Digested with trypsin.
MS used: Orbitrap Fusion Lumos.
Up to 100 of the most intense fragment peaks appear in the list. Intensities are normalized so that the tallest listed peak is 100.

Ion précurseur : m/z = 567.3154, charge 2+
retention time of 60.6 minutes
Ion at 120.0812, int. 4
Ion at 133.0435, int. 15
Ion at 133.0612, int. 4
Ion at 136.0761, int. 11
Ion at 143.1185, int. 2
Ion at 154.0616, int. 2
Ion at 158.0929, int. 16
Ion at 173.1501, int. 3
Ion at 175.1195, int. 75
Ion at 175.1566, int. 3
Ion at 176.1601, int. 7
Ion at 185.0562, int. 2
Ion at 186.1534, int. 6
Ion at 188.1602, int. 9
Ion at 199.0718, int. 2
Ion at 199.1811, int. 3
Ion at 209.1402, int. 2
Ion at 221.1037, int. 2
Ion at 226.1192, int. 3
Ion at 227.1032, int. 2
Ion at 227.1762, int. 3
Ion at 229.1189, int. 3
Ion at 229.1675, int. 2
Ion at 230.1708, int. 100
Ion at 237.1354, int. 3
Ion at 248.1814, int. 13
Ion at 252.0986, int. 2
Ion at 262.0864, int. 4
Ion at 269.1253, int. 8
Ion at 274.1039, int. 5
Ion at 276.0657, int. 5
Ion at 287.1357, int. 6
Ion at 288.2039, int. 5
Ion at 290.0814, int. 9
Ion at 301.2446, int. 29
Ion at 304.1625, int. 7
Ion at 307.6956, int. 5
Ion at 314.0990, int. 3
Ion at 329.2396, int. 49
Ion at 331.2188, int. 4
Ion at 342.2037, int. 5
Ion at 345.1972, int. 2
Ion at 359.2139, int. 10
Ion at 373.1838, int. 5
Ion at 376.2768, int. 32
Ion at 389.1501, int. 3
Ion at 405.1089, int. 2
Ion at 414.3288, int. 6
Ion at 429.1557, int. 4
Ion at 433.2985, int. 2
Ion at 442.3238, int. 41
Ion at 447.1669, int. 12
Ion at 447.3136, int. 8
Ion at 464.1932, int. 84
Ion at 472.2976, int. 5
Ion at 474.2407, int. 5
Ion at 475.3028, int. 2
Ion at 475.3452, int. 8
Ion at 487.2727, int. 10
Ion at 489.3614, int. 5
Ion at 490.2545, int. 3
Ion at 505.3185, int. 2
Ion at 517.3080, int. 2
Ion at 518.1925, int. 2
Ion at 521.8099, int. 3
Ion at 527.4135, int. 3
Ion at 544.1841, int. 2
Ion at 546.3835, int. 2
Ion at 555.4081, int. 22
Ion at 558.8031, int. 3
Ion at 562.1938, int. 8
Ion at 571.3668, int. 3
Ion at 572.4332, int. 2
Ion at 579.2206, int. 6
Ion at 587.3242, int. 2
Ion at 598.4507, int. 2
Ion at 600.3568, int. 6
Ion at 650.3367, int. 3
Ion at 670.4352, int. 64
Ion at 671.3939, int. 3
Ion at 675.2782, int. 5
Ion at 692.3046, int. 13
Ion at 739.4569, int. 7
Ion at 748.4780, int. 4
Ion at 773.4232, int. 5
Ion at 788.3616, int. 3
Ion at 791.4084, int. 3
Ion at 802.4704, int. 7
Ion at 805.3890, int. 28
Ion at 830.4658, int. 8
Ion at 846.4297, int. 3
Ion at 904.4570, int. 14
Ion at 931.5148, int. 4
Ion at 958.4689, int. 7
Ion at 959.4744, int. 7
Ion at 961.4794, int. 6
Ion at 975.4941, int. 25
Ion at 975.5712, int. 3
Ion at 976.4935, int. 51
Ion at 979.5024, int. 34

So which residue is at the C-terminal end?
Residue: arginine (R).

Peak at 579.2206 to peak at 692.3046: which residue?
The residue matching the gap of 113.0840 is leucine or isoleucine (L/I), residue mass 113.0841.

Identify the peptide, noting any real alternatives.
(tmt)-VILDC(cam)ER (prob. 99%)

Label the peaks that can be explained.
m/z 175.1195: y1
m/z 304.1625: y2
m/z 464.1932: y3
m/z 579.2206: y4
m/z 692.3046: y5
m/z 805.3890: y6
m/z 329.2396: b1
m/z 442.3238: b2
m/z 555.4081: b3
m/z 670.4352: b4
m/z 830.4658: b5
m/z 158.0929: y1-NH3
m/z 287.1357: y2-NH3
m/z 447.1669: y3-NH3
m/z 562.1938: y4-NH3
m/z 675.2782: y5-NH3
m/z 788.3616: y6-NH3
m/z 301.2446: a1
m/z 414.3288: a2
m/z 527.4135: a3
m/z 802.4704: a5
m/z 558.8031: precursor-NH3 2+
m/z 199.1811: internal IL-CO
m/z 227.1762: internal IL
m/z 229.1189: internal LD
m/z 262.0864: internal C(cam)E-CO
m/z 276.0657: internal DC(cam)
m/z 290.0814: internal C(cam)E
m/z 342.2037: internal ILD
m/z 389.1501: internal LDC(cam)
m/z 405.1089: internal DC(cam)E
m/z 518.1925: internal LDC(cam)E
m/z 133.0435: immonium C(cam)
m/z 230.1708: intact tag

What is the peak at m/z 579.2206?
The peak at m/z 579.2206 belongs to y4, i.e. the last 4 residues (DCER), charge 1+.

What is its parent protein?
Glutamate receptor 2 (Gria2, P23819), residues 207 to 213.

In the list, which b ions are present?
b1, b2, b3, b4 and b5.

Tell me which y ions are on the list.
y1, y2, y3, y4, y5 and y6.